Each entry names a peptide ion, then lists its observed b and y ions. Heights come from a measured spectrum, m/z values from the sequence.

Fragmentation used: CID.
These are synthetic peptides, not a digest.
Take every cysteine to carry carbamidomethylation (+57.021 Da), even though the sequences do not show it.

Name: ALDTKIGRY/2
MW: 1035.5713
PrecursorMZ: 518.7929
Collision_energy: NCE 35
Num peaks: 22
182.081 3 y1
185.128 5 b2
265.153 1 b5++
300.155 7 b3
318.695 3 y5++
338.182 2 y2
350.205 1 b7++
369.219 26 y6++
395.204 23 y3
401.203 10 b4
426.732 35 y7++
428.256 100 b8++
483.274 9 y8++
508.288 42 y4
529.298 3 b5
636.383 15 y5
642.382 9 b6
699.404 1 b7
737.430 16 y6
852.457 16 y7
855.505 2 b8
965.541 1 y8

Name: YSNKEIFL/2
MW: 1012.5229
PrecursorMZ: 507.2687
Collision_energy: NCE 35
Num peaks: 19
247.124 1 b4++
251.103 10 b2
279.170 65 y2
311.645 1 b5++
325.200 1 y5++
365.146 1 b3
368.187 2 b6++
382.221 1 y6++
392.254 4 y3
425.737 1 y7++
441.721 50 b7++
493.241 4 b4
521.297 1 y4
622.283 8 b5
649.392 4 y5
735.367 100 b6
763.435 27 y6
850.467 7 y7
882.436 89 b7

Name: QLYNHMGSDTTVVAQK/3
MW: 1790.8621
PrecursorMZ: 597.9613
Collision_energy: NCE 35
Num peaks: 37
223.142 2 y4++
242.150 9 b2
272.676 5 y5++
275.171 3 y2
323.200 8 y6++
346.208 28 y3
373.724 10 y7++
394.181 7 b6++
405.213 2 b3
431.237 4 y8++
445.277 76 y4
466.208 8 b8++
503.264 10 y10++
519.256 2 b4
523.722 94 b9++
544.345 66 y5
568.784 29 y11++
574.245 24 b10++
624.769 5 b11++
637.314 4 y12++
645.393 45 y6
656.315 41 b5
674.304 5 b12++
694.335 13 y13++
723.838 4 b13++
746.441 28 y7
759.356 6 b14++
775.867 100 y14++
823.386 23 b15++
832.409 8 y15++
844.377 3 b7
861.468 12 y8
931.409 1 b8
948.500 7 y9
1005.521 21 y10
1046.436 1 b9
1136.562 4 y11

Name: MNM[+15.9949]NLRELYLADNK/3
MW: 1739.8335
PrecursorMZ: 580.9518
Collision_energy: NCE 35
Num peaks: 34
188.595 1 y3++
224.114 1 y4++
246.091 5 b2
261.156 25 y2
280.656 3 y5++
362.187 8 y6++
376.183 12 y3
388.681 6 b6++
393.126 7 b3
447.220 41 y4
453.202 25 b7++
483.251 7 y8++
507.169 12 b4
509.744 100 b8++
560.304 84 y5
561.301 54 y9++
591.276 20 b9++
617.843 13 y10++
620.253 6 b5
647.818 35 b10++
674.865 31 y11++
683.336 15 b11++
723.367 55 y6
740.850 46 b12++
748.382 57 y12++
776.354 5 b6
805.404 71 y13++
836.451 7 y7
905.397 7 b7
965.494 7 y8
1018.481 8 b8
1121.595 1 y9
1181.544 4 b9
1348.722 1 y11

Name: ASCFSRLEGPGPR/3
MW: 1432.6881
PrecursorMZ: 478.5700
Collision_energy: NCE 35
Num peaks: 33
159.076 4 b2
165.100 1 y3++
175.119 1 y1
213.627 6 y4++
242.137 6 y5++
272.172 1 y2
306.659 1 y6++
319.107 5 b3
329.193 4 y3
355.158 3 b6++
363.201 1 y7++
411.700 8 b7++
426.246 100 y4
441.251 4 y8++
466.175 9 b4
476.221 1 b8++
483.267 16 y5
484.767 18 y9++
504.732 10 b9++
553.208 2 b5
553.258 2 b10++
558.301 72 y10++
581.769 1 b11++
612.310 6 y6
630.296 1 b12++
638.317 53 y11++
681.833 11 y12++
709.309 3 b6
725.394 3 y7
822.393 1 b7
881.495 1 y8
951.435 3 b8
1008.457 2 b9

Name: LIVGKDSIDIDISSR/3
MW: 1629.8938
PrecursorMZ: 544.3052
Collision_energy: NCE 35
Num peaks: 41
175.095 1 y3++
175.119 1 y1
227.175 9 b2
231.637 1 y4++
256.184 1 b5++
262.151 1 y2
289.151 1 y5++
313.697 1 b6++
326.244 1 b3
345.693 2 y6++
349.183 8 y3
357.213 1 b7++
383.265 1 b4
403.206 2 y7++
413.755 1 b8++
462.267 7 y4
471.269 4 b9++
503.264 1 y9++
511.360 1 b5
527.811 7 b10++
560.778 1 y10++
577.294 15 y5
585.324 11 b11++
624.825 1 y11++
626.387 1 b6
641.866 6 b12++
653.336 9 y12++
685.382 2 b13++
690.378 3 y6
702.870 100 y13++
713.419 1 b7
728.898 1 b14++
759.412 1 y14++
805.405 3 y7
826.503 2 b8
918.489 1 y8
941.530 5 b9
1005.521 1 y9
1054.614 1 b10
1120.548 1 y10
1169.641 1 b11

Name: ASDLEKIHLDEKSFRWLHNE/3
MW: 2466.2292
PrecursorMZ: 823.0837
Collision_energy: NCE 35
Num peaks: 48
262.103 6 y2
274.103 4 b3
379.208 1 b7++
387.187 3 b4
399.162 18 y3
501.251 1 y7++
504.280 3 b9++
512.246 4 y4
516.230 11 b5
544.767 6 y8++
561.793 7 b10++
608.815 17 y9++
626.314 9 b11++
644.325 10 b6
673.336 66 y10++
690.362 18 b12++
698.326 9 y5
730.849 27 y11++
733.878 10 b13++
757.409 37 b7
787.392 27 y12++
807.412 5 b14++
854.427 9 y6
855.921 81 y13++
885.463 17 b15++
894.468 16 b8
912.463 67 y14++
976.510 66 y15++
978.502 18 b16++
1001.495 13 y7
1007.552 14 b9
1035.044 96 b17++
1041.032 49 y16++
1088.527 29 y8
1097.574 6 y17++
1103.574 100 b18++
1122.579 43 b10
1155.087 15 y18++
1160.595 3 b19++
1198.603 3 y19++
1216.622 8 y9
1251.622 10 b11
1345.665 8 y10
1379.717 3 b12
1460.692 5 y11
1573.776 1 y12
1613.817 1 b14
1710.835 1 y13

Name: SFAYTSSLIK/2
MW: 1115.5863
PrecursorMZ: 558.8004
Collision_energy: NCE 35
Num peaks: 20
235.108 32 b2
260.197 4 y2
274.176 1 y5++
306.145 21 b3
373.281 2 y3
406.232 1 y7++
441.750 11 y8++
460.313 14 y4
469.208 13 b4
515.284 3 y9++
547.345 26 y5
570.256 6 b5
648.393 37 y6
657.288 5 b6
744.320 2 b7
811.456 44 y7
857.404 4 b8
882.493 100 y8
970.488 15 b9
1029.562 1 y9

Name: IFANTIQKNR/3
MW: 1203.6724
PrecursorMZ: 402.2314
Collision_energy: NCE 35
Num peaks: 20
175.119 3 y1
209.132 1 y3++
261.160 100 b2
273.161 3 y4++
289.162 3 y2
332.197 5 b3
380.227 9 y6++
417.257 4 y3
437.249 12 y7++
446.240 2 b4
458.766 1 b8++
515.788 1 b9++
545.315 12 y4
658.399 2 y5
660.372 1 b6
759.447 1 y6
788.430 1 b7
873.490 1 y7
916.525 1 b8
944.527 1 y8

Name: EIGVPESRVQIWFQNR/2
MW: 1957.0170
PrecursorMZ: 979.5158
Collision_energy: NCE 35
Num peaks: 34
289.162 1 y2
300.155 1 b3
399.224 1 b4
417.220 2 y3
484.264 1 b9++
496.277 1 b5
548.293 1 b10++
564.289 5 y4
623.844 2 y9++
625.319 1 b6
667.360 56 y10++
712.351 1 b7
750.368 13 y5
780.408 15 y12++
829.942 6 y13++
835.438 2 b14++
863.452 6 y6
868.452 4 b8
892.460 1 b15++
914.995 100 y15++
967.521 6 b9
991.511 6 y7
1090.579 9 y8
1095.579 4 b10
1208.663 7 b11
1246.680 1 y9
1333.712 1 y10
1394.743 6 b12
1462.755 1 y11
1541.811 4 b13
1559.808 2 y12
1669.870 3 b14
1715.898 1 y14
1783.913 6 b15

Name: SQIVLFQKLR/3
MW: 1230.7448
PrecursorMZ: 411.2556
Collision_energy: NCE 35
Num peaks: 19
175.119 1 y1
216.098 16 b2
272.682 1 y4++
288.203 1 y2
329.182 3 b3
346.216 2 y5++
402.758 4 y6++
416.298 1 y3
428.250 1 b4
452.292 21 y7++
508.834 100 y8++
529.324 1 b9++
541.334 1 b5
544.357 1 y4
572.864 1 y9++
688.403 1 b6
691.425 1 y5
804.509 1 y6
816.461 1 b7

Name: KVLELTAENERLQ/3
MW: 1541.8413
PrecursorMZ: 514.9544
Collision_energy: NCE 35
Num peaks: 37
147.076 3 y1
171.131 1 b3++
208.634 1 y3++
228.171 1 b2
235.652 1 b4++
260.160 13 y2
273.156 1 y4++
292.194 1 b5++
330.177 11 y5++
341.255 6 b3
342.718 10 b6++
378.237 7 b7++
394.698 12 y6++
416.262 22 y3
430.217 21 y7++
442.758 30 b8++
470.297 10 b4
480.741 19 y8++
499.779 14 b9++
537.283 8 y9++
545.304 26 y4
564.301 24 b10++
583.381 25 b5
601.804 5 y10++
642.351 51 b11++
658.346 4 y11++
659.347 47 y5
684.429 26 b6
698.893 100 b12++
707.880 3 y12++
755.466 22 b7
788.390 14 y6
859.427 4 y7
884.509 12 b8
960.474 1 y8
998.552 1 b9
1073.559 1 y9

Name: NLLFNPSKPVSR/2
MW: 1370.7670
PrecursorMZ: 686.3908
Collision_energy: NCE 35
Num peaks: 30
228.134 8 b2
262.151 5 y2
337.203 1 y6++
341.218 34 b3
361.219 3 y3
385.730 5 y7++
442.751 9 y8++
457.758 1 b8++
458.272 40 y4
488.287 7 b4
506.285 1 b9++
516.285 20 y9++
555.819 2 b10++
572.827 49 y10++
586.367 6 y5
599.335 3 b11++
602.330 8 b5
629.369 9 y11++
673.399 7 y6
699.382 3 b6
770.452 100 y7
786.414 2 b7
884.495 64 y8
914.509 7 b8
1011.562 1 b9
1031.563 57 y9
1110.631 2 b10
1144.647 14 y10
1197.663 3 b11
1257.731 1 y11

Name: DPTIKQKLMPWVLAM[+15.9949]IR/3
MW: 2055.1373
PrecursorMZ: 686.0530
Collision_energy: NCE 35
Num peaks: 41
213.087 1 b2
218.123 1 y3++
278.160 2 b5++
288.203 4 y2
310.183 1 y5++
314.135 6 b3
342.190 4 b6++
406.237 2 b7++
427.219 6 b4
435.238 3 y3
452.757 2 y7++
501.284 38 y8++
506.276 14 y4
528.299 8 b9++
555.314 100 b5
566.804 16 y9++
576.826 8 b10++
619.360 38 y5
623.346 10 y10++
669.866 26 b11++
718.428 20 y6
719.400 14 b12++
751.423 5 y12++
775.942 8 b13++
811.460 6 b14++
811.467 6 b7
815.470 20 y13++
872.012 10 y14++
884.978 4 b15++
904.507 9 y7
922.536 5 y15++
924.551 5 b8
941.520 8 b16++
1001.560 21 y8
1055.592 14 b9
1132.601 2 y9
1152.645 1 b10
1245.685 1 y10
1373.780 1 y11
1437.792 1 b12
1550.876 1 b13